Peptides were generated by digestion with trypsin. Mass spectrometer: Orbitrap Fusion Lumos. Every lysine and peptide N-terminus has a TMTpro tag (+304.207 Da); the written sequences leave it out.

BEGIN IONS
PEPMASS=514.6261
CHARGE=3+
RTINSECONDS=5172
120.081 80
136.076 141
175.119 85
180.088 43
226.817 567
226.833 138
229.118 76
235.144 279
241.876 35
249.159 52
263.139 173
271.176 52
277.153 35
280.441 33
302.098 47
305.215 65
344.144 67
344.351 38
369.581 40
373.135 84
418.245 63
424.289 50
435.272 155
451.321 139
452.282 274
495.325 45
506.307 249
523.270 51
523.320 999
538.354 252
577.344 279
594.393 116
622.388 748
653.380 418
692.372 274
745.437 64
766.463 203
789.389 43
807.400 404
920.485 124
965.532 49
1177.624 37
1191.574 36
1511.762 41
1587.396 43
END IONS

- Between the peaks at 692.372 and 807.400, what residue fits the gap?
  gap=115.028; residue=aspartate (D); residue mass=115.027

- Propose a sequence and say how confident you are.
  FAVIDDAAFLR
Probability correct: 0.99

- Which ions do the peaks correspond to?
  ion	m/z
imm. F	120.081
y1	175.119
internal-ID	229.118
y2-NH3	271.176
internal-DDA	302.098
cleaved tag	305.215
internal-IDD	344.144
internal-DDAA	373.135
y3-NH3	418.245
a1	424.289
y3	435.272
b1	452.282
a2	495.325
y4	506.307
b2	523.320
y5	577.344
a3	594.393
b3	622.388
y6	692.372
y7-H2O	789.389
y7	807.400
y8	920.485
b6	965.532